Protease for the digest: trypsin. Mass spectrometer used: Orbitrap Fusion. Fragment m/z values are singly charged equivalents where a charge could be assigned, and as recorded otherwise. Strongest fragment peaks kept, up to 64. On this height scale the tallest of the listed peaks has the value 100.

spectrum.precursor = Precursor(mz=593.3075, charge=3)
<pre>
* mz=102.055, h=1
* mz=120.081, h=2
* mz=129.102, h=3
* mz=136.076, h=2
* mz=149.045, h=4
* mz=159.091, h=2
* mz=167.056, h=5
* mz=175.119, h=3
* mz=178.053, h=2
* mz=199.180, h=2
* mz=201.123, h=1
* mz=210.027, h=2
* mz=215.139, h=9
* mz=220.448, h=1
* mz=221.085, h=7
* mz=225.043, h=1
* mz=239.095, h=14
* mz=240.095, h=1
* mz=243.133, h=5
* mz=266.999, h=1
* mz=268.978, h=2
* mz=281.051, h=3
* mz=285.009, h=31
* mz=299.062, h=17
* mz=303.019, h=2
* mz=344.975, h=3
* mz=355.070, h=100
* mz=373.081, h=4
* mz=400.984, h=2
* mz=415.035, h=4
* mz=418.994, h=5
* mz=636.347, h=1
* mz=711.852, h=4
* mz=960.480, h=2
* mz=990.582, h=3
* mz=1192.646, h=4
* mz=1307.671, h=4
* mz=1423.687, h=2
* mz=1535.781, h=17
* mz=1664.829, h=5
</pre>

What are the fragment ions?
ion	m/z
y1+ +R	175.119
y5+	636.347
y8+ +RVV	990.582
y10+ +SD	1192.646
y11+ +D	1307.671
y12++ +D	711.852
y13+ +I	1535.781
y14+ +E	1664.829
b2+ +LE	243.133
a2+	215.139
Imm-E	102.055
Imm-Y	136.076

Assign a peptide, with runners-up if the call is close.
LEIDDSDRVVGYQLR - near certain

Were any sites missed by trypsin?
1 (after R8).

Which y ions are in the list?
y1, y5, y8, y10, y11, y12, y13 and y14.

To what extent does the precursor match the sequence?
Theory gives m/z 593.3075; the error is then 0.0 ppm.

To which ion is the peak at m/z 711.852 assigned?
The peak at m/z 711.852 comes from y12++, that is, the last 12 residues (DDSDRVVGYQLR), charge 2+.